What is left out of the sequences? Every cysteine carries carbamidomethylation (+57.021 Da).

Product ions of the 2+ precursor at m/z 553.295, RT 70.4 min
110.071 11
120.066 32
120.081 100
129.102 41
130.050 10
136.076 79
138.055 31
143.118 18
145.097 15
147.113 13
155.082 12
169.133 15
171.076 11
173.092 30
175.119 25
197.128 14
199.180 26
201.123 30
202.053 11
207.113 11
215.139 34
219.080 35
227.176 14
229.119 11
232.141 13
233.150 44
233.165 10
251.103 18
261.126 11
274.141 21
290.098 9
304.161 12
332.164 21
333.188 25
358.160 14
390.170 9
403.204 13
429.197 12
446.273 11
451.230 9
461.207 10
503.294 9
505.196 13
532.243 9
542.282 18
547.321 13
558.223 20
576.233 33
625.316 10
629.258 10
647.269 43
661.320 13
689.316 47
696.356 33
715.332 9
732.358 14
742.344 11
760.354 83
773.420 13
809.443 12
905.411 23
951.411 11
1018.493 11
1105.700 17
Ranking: {"AM(+15.99)LEDIAILT": 0.99}
Molecular formula: C48H84N10O17S | Calculated monoisotopic mass: 1104.5737 Da | Matched intensity: 37% | Backbone bonds with an ion: 8 of 9 | Neutral mass: 1104.575 Da
Fragment matches: 120.066 y1 | 155.082 b2-CH4SO | 215.139 y2-H2O | 219.080 b2 | 233.150 y2 | 332.164 b3 | 358.160 internal LED | 390.170 internal M(+15.99)LE | 429.197 internal EDIA | 461.207 b4 | 505.196 internal M(+15.99)LED | 558.223 b5-H2O | 576.233 b5 | 625.316 b6-CH4SO | 661.320 a6 | 689.316 b6 | 696.356 b7-CH4SO | 732.358 a7 | 742.344 b7-H2O | 760.354 b7 | 809.443 b8-CH4SO

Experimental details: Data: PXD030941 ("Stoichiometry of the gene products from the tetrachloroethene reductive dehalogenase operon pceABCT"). Cell-free extracts and soluble and membrane fractions from cultures grown on H2 with tetrachloroethene were analysed by discovery shotgun proteomics. These runs guided peptide selection for a targeted, heavy-peptide quantification. Proteins were digested with trypsin. Measured on Orbitrap Exploris 480.